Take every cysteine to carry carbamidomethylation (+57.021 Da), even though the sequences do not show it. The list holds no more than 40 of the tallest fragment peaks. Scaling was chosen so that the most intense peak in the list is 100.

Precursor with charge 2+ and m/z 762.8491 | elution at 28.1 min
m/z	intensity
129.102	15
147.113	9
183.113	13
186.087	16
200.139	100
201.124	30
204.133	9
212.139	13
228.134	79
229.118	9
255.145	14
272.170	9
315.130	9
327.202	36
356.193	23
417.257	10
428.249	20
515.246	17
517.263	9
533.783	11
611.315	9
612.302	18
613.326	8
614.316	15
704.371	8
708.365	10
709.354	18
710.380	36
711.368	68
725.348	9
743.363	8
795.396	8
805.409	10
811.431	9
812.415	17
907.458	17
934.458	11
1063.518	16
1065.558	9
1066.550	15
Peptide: GQEFEETTADNRK
Est. probability: 90%
Molecular formula: C62H97N19O26
Backbone bonds with an ion: 7 of 12
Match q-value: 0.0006
Protein match: Myelin P2 protein (PMP2, P02689)
Termini: one end was not made by the enzyme
Residues the ladder does not order: G1-Q2, F4-E5, T8-D10, N11-R12
Ion assignments:
129.102	15	y1-H2O
147.113	9	y1
183.113	13	n/a
186.087	16	b2
200.139	100	n/a
201.124	30	n/a
204.133	9	n/a
212.139	13	n/a
228.134	79	n/a
229.118	9	n/a
255.145	14	n/a
272.170	9	n/a
315.130	9	b3
327.202	36	n/a
356.193	23	n/a
417.257	10	y3
428.249	20	n/a
515.246	17	n/a
517.263	9	n/a
533.783	11	n/a
611.315	9	n/a
612.302	18	n/a
613.326	8	n/a
614.316	15	n/a
704.371	8	y6
708.365	10	n/a
709.354	18	n/a
710.380	36	n/a
711.368	68	n/a
725.348	9	n/a
743.363	8	n/a
795.396	8	n/a
805.409	10	y7
811.431	9	n/a
812.415	17	n/a
907.458	17	n/a
934.458	11	y8
1063.518	16	n/a
1065.558	9	n/a
1066.550	15	n/a

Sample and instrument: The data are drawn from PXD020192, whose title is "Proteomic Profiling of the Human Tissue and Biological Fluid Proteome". Organism(s): Homo sapiens. The sample: material: medulla oblongata; clinical group: normal. Protease for the digest: trypsin. Fragmentation by HCD; spectra measured on Q Exactive HF.